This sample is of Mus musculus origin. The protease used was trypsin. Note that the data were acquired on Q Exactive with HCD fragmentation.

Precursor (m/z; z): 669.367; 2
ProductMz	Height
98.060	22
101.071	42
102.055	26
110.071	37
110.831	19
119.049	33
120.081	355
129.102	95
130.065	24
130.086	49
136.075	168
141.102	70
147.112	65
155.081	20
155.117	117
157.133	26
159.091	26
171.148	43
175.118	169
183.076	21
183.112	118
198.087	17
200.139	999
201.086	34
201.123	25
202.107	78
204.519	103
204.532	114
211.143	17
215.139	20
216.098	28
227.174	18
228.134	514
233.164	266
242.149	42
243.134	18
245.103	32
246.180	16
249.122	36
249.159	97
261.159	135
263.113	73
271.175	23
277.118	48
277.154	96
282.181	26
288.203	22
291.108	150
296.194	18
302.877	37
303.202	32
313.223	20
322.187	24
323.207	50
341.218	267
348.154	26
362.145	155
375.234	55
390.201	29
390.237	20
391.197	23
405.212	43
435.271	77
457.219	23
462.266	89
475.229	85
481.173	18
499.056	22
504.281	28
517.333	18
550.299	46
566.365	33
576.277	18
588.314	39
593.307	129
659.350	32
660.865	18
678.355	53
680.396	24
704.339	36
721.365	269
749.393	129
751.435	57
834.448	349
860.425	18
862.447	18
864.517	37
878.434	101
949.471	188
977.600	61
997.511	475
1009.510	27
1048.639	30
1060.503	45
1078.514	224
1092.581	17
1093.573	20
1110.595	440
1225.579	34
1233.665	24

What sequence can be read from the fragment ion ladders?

The neutral mass calculated from the precursor m/z 669.367 and charge 2+ is 1336.719 Da.

Stepping through the y ions from the C-terminus, beginning from water plus a proton (19.018):
y1 175.118: +156.100 = R
y2 288.203: +113.085 = L/I
y3 375.234: +87.031 = S
y4 462.266: +87.032 = S
y5 593.307: +131.041 = M
y6 721.365: +128.058 = Q
y7 834.448: +113.083 = L/I
y8 997.511: +163.063 = Y
y9 1110.595: +113.084 = L/I
What is left from the last y ion to MH+: 227.13 = a gap that could be A + R, or L/I + N, or Q + V

b series from the N-terminal end, starting value H+ (1.007):
b2 228.134: +227.127 = a gap that could be A + R, or L/I + N, or Q + V
b3 341.218: +113.084 = L/I
b4 504.281: +163.063 = Y

These steps get as far as [227.127]LYLQMSSLR, leaving the gaps open. Mass does not tell L from I, so L stands for either.

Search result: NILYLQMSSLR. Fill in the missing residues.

227.127 = NI (calculated 227.127)
Whole peptide: calculated 1336.717 Da, measured 1336.719.

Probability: 99%
Annotated peaks:
a2	200.139
b2	228.134
y8	997.511
y9	1110.595
y7	834.448
y6	721.365
b3	341.218
y1	175.118
immonium Y	136.075
y5	593.307
internal SL-H2O	183.112
internal LY-CO	249.159
internal LY	277.154
y4	462.266
y3	375.234
b3-H2O	323.207
internal YLQ	405.212
immonium Q	101.071
internal LQ	242.149
y6-NH3	704.339
b4	504.281
internal SL	201.123
y2-NH3	271.175
y2	288.203
internal ILY	390.237
y9-NH3	1093.573
a3	313.223
y5-NH3	576.277
internal IL	227.174
y9-H2O	1092.581